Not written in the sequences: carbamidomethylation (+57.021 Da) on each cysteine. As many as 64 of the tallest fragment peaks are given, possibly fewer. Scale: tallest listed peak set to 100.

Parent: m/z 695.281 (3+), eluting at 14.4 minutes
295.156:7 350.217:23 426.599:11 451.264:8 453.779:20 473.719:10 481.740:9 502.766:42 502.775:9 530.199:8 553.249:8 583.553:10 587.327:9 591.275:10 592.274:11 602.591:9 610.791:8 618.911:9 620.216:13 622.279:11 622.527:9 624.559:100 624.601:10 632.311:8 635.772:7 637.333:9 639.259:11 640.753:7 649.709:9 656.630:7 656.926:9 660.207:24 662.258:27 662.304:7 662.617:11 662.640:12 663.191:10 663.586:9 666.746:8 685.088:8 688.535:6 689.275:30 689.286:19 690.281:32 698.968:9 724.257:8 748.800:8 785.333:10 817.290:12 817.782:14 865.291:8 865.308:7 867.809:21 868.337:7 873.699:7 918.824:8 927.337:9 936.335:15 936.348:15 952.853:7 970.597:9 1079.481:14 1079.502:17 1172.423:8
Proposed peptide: VIHTGEKPY[Phospho]NCEEY[Phospho]GK
Estimated probability: 99%
Also possible: n/a
Explained intensity: 41% | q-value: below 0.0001 | Precursor neutral mass: 2082.821 Da
Fragment annotation: 350.217 [b3]; 451.264 [b4]; 553.249 [b9^2]; 624.559 [y14^3]; 637.333 [b6]; 660.207 [y9^2]; 662.258 [y15^3]; 662.617 [precursor-H3PO4^3]; 689.275 [precursor-H2O^3]; 690.281 [b11^2]; 724.257 [y10^2]; 817.290 [y12^2]; 865.291 [y6]; 867.809 [y13^2]; 927.337 [y14-H2O^2]; 936.335 [y14^2]

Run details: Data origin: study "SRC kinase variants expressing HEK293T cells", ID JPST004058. organism=Homo sapiens. Recorded for this sample: strain: HEK293T; material: cell lysate; extract: TiO2 phosphopeptide enrichment. Digestion: trypsin.